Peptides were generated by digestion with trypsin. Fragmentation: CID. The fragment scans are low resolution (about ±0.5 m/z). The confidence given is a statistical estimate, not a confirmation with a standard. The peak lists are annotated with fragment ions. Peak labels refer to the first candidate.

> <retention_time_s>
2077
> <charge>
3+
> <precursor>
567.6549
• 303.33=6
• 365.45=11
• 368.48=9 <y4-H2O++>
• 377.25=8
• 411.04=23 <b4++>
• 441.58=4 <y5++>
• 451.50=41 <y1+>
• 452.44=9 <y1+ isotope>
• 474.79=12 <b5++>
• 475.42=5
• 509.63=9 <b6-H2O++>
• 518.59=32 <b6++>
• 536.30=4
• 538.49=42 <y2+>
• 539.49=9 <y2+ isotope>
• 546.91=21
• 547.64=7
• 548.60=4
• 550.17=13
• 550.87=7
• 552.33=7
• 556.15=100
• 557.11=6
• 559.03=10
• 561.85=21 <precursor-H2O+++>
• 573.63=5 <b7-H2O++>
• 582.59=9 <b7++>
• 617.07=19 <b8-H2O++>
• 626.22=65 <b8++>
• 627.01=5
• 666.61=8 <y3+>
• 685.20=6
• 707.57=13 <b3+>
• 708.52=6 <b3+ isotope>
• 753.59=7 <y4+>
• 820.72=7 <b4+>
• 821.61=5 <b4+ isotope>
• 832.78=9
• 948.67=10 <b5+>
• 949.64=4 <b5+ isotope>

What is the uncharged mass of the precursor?
The value is 1699.943 Da, the product of (m/z − 1.00728) and 3.

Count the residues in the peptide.
The peptide has 9 residues.

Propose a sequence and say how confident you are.
(tmtpro)-EIC(cam)LQSQSK(tmtpro)
Confidence in the match: 0.99